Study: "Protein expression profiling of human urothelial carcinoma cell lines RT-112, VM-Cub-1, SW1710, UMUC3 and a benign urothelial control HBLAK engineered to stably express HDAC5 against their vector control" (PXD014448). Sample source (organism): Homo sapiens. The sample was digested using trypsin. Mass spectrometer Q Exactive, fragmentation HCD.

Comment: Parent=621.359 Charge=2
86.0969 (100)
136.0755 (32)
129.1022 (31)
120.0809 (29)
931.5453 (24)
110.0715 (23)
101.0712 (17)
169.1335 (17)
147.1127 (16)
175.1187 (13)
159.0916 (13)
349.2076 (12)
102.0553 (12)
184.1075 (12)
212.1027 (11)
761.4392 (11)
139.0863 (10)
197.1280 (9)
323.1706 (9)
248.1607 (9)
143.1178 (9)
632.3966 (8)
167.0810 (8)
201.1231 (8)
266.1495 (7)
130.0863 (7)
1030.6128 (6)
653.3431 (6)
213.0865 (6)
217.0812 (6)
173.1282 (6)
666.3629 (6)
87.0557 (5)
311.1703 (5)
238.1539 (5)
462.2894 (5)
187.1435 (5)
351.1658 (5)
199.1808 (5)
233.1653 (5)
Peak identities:
- y1 +K, 147.1127
- y2 +T, 248.1607
- y3 +T, 349.2076
- y4 +L, 462.2894
- y6 +GL, 632.3966
- y7 +E, 761.4392
- y9 +GL, 931.5453
- y10 +V, 1030.6128
- b2 +[Carbamidomethyl]-GP, 212.1027
- b3 +V, 311.1703
- y1-H2O, 129.1022
- y1-NH3, 130.0863
- a1, 87.0557
- a2, 184.1075
- internal-PV-CO, 169.1335
- internal-PV, 197.1280
- L/I immonium, 86.0969
- E immonium, 102.0553
Proposed sequence: [Carbamidomethyl]-GPVGLEGLLTTK - likely